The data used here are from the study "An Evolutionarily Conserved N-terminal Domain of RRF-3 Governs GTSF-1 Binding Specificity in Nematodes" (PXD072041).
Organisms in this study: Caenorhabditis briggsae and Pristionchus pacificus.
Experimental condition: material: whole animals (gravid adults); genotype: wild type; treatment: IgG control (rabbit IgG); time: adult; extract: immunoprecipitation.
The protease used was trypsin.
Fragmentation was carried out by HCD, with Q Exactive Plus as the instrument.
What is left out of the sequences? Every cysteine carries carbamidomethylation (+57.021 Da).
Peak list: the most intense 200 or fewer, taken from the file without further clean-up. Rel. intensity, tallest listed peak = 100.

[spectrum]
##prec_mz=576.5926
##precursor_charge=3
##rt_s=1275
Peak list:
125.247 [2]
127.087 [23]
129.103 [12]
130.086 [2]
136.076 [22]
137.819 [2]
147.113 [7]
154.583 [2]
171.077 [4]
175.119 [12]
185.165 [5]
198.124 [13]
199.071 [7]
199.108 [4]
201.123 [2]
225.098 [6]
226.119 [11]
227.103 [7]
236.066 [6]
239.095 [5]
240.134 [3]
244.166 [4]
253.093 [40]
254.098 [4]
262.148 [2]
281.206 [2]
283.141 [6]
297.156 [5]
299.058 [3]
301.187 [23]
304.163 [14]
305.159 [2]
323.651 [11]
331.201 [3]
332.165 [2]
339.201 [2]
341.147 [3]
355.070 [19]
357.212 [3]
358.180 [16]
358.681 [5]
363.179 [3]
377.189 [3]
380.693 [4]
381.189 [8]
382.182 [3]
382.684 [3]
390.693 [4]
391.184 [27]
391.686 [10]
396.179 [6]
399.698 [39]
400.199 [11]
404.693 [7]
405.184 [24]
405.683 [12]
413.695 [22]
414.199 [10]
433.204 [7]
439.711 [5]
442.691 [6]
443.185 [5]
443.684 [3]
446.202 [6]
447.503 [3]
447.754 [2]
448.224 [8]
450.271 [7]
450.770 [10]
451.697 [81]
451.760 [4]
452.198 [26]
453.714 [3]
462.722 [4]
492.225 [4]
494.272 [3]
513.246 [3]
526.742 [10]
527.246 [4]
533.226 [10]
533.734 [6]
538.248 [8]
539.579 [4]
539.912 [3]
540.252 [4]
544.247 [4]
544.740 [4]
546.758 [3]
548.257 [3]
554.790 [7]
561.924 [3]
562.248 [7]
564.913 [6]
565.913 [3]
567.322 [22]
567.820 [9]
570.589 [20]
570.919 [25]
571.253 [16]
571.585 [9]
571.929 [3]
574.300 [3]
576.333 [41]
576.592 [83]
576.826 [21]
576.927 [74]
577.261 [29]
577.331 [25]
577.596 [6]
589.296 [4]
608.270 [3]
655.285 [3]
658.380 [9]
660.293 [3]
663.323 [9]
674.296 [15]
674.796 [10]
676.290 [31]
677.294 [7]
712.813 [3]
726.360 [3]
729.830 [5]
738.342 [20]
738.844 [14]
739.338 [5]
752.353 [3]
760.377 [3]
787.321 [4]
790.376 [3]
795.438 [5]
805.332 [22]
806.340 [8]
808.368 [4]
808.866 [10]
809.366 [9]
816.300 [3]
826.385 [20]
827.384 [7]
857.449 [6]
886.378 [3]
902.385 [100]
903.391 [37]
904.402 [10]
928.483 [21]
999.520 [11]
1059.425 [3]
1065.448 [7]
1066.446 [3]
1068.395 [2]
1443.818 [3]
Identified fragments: 136.08 (imm. Y), 175.12 (y1), 199.11 (internal-PE-CO), 225.10 (a2), 227.10 (internal-PE), 253.09 (b2), 254.10 (b2 isotope), 283.14 (internal-PGQ), 304.16 (y2), 323.65 (b6-NH3 2+), 332.17 (b6 2+), 341.15 (internal-PEN), 363.18 (b3-H2O), 381.19 (b3), 404.69 (b7-H2O 2+), 405.18 (b7-NH3 2+), 405.68 (b7-NH3 2+ isotope), 413.70 (b7 2+), 414.20 (b7 2+ isotope), 433.20 (y3), 442.69 (y7-H2O 2+), 443.19 (y7-NH3 2+), 443.68 (y7-NH3 2+ isotope), 446.20 (internal-PGQY), 451.70 (y7 2+), 452.20 (y7 2+ isotope), 453.71 (b8-NH3 2+), 526.74 (b9 2+), 527.25 (b9 2+ isotope), 533.23 (y8 2+), 538.25 (y13 3+), 562.25 (y4), 570.59 (prec-H2O 3+), 570.92 (prec-NH3 3+), 571.25 (prec-NH3 3+ isotope), 571.59 (prec-NH3 3+ 2nd isotope), 576.59 (prec 3+), 576.93 (prec 3+ isotope), 577.26 (prec 3+ 2nd isotope), 577.60 (prec 3+ 3rd isotope), 663.32 (b6), 674.30 (y11 2+), 674.80 (y11 2+ isotope), 676.29 (y5), 677.29 (y5 isotope), 712.81 (b12 2+), 729.83 (y12-NH3 2+), 738.34 (y12 2+), 738.84 (y12 2+ isotope), 787.32 (y6-H2O), 805.33 (y6), 806.34 (y6 isotope), 808.37 (b7-H2O), 826.39 (b7), 827.38 (b7 isotope), 902.39 (y7), 903.39 (y7 isotope), 904.40 (y7 2nd isotope), 1065.45 (y8), 1066.45 (y8 isotope)
Rank 1: DHKPGQYPENEEER (99%)
Modifications: none
Molecular formula: C72H106N22O28
Theoretical neutral mass: 1726.7547 Da
Error: +0.7 ppm
Share of listed intensity explained: 61%
Cleavages seen: 11 of 13
Protein: PHD finger motif containing protein (WBGene00112191, A0A2A6B884)
Protein positions: 36-49
Species: Pristionchus pacificus
Observed mass: 1726.756 Da